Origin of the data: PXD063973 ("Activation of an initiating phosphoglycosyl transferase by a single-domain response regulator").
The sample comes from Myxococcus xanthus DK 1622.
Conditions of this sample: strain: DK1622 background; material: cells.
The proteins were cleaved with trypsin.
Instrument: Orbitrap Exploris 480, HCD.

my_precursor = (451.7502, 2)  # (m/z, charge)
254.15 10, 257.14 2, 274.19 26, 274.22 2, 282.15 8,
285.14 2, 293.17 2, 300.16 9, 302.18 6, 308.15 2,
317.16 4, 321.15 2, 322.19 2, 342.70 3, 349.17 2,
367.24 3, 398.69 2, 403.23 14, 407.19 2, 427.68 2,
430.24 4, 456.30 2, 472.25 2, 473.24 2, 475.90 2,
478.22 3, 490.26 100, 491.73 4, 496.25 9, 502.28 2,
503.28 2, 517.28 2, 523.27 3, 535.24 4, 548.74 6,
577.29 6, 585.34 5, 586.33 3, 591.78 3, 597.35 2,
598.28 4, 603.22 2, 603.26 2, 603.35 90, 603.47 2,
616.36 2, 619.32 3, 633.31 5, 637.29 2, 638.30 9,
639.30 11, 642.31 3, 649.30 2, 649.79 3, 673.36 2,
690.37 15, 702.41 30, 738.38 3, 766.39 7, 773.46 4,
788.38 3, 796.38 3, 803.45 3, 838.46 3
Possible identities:
#1 EAVLSEVR - confident
Modified residues: none
Error: -1.2 ppm
Share of listed intensity explained: 62%
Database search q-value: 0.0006
Protein: Transcriptional regulator (MXAN_2475, Q1D9H8)
Residues: 25-32
Taxon: Myxococcus xanthus
Labelled peaks: 274.19 y2 | 282.15 b3-H2O | 293.17 y5-H2O(2+) | 300.16 b3 | 302.18 y5(2+) | 342.70 y6-H2O(2+) | 403.23 y3 | 472.25 y4-H2O | 490.26 y4 | 585.34 y5-H2O | 603.35 y5 | 702.41 y6 | 773.46 y7